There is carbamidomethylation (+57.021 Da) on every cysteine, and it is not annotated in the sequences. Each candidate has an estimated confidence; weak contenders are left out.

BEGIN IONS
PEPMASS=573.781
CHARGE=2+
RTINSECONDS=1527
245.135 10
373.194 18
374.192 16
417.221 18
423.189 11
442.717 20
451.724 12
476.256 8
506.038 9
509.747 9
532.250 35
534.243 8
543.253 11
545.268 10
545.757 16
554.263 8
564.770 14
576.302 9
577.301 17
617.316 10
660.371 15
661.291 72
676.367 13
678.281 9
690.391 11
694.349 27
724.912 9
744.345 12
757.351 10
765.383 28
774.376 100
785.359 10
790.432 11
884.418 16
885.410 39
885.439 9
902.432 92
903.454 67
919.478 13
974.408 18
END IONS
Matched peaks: 417.22 (y3 +QNR), 532.25 (y4 +D), 661.29 (y5 +E), 774.38 (y6 +I), 902.43 (y7 +Q), 451.72 (y7++), 245.14 (b2 +MI), 373.19 (b3 +Q), 757.35 (y6-NH3), 884.42 (y7-H2O), 885.41 (y7-NH3), 442.72 (y7-H2O++), 564.77 (prec-H2O++)
First choice: MIQIEDQNR
Confidence: secure
Chemical formula: C46H79N15O17S
Calculated monoisotopic mass: 1145.5499 Da
Matched intensity: 54%
Bond coverage: 5 of 8
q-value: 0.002
Observed mass: 1145.547 Da
Residues the ladder does not order: M1-I2, Q7-R9

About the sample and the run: Sample: Adineta vaga. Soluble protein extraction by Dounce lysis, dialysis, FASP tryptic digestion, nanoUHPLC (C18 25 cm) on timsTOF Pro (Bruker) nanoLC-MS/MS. Sample conditions: material: whole animal soluble protein extract. The enzyme used for digestion was trypsin. The spectra were recorded on timsTOF Pro.